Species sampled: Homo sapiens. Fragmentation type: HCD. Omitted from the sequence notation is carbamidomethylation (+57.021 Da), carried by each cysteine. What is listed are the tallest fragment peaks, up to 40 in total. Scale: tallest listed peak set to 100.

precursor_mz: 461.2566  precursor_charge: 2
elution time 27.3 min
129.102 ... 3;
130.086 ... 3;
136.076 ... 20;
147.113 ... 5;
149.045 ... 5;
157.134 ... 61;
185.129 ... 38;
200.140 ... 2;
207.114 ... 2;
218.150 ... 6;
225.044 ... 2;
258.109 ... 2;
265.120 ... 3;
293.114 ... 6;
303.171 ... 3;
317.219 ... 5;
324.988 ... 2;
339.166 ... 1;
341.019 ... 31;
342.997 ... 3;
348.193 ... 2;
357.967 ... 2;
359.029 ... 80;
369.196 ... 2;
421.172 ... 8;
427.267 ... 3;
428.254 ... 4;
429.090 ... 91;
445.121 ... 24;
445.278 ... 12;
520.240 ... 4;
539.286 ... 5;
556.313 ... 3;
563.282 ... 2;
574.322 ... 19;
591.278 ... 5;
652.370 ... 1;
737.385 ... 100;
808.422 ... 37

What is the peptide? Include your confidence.
LAYEQVAK
Confidence: almost certain

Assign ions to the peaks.
y1 at 147.113 | y2 at 218.150 | y3 at 317.219 | y4 at 445.278 | y5 at 574.322 | y6 at 737.385 | y6++ at 369.196 | y7 at 808.422 | b2 at 185.129 | b3 at 348.193 | y1-H2O at 129.102 | y1-NH3 at 130.086 | y2-H2O at 200.140 | y4-H2O at 427.267 | y4-NH3 at 428.254 | y5-H2O at 556.313 | a2 at 157.134 | internal EQ at 258.109 | internal YE-CO at 265.120 | internal YE at 293.114 | internal YEQ at 421.172 | internal YEQV at 520.240 | imm Y at 136.076

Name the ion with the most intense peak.
It is y6 at m/z 737.385: the last 6 residues (YEQVAK), charge 1+.

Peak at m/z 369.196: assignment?
For m/z 369.196, the assignment is y6++: the last 6 residues (YEQVAK), charge 2+.

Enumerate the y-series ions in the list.
y1, y2, y3, y4, y5, y6 and y7.